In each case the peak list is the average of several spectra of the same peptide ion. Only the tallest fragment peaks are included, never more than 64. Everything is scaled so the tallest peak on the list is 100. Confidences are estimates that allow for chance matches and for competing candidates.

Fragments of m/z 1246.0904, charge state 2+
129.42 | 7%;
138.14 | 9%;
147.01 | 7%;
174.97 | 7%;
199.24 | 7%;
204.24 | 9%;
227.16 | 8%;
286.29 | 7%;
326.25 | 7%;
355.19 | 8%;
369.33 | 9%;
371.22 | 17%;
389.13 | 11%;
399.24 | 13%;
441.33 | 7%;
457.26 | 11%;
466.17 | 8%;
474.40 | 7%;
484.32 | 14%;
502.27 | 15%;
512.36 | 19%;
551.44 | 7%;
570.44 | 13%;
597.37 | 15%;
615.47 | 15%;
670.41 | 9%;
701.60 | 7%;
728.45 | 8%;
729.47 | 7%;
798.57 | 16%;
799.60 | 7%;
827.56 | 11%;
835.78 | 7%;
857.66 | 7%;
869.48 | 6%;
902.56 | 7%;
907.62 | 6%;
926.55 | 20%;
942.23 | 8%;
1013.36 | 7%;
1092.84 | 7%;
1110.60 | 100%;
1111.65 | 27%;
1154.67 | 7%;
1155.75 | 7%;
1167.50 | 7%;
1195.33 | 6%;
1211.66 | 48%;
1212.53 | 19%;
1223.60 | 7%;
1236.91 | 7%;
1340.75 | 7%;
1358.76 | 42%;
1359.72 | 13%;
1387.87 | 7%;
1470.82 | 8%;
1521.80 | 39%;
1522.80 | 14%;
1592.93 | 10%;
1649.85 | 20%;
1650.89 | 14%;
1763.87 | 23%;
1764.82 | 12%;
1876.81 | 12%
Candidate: SEGDLLLNGAYFTPSGAGASASYSR (99%)
PTMs: none
Molecular formula: C108H163N29O39
Calculated mass: 2490.1663 Da
Share of listed intensity explained: 69%
Residues whose order the peaks leave open: S1-D4, P14-S15, G18-A19, S20-A21, S22-R25
Ions assigned: b2-H2O+ at 199.24, b4-H2O+ at 371.22, b4+ at 389.13, a5+ at 474.40, b5-H2O+ at 484.32, b5+ at 502.27, y4+ at 512.36, b6-H2O+ at 597.37, b6+ at 615.47, y6+ at 670.41, b7+ at 728.45, y8+ at 798.57, y8+ isotope at 799.60, y9+ at 869.48, y10+ at 926.55, y12+ at 1110.60, y12+ isotope at 1111.65, y13+ at 1211.66, y13+ isotope at 1212.53, y14-H2O+ at 1340.75, y14+ at 1358.76, y14+ isotope at 1359.72, y15+ at 1521.80, y15+ isotope at 1522.80, y16+ at 1592.93, y17+ at 1649.85, y17+ isotope at 1650.89, y18+ at 1763.87, y18+ isotope at 1764.82, y19+ at 1876.81

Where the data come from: The sample analysed here came from Zea mays. Fragmentation method: HCD. Fragments were measured at unit resolution, so match them within 0.5 m/z.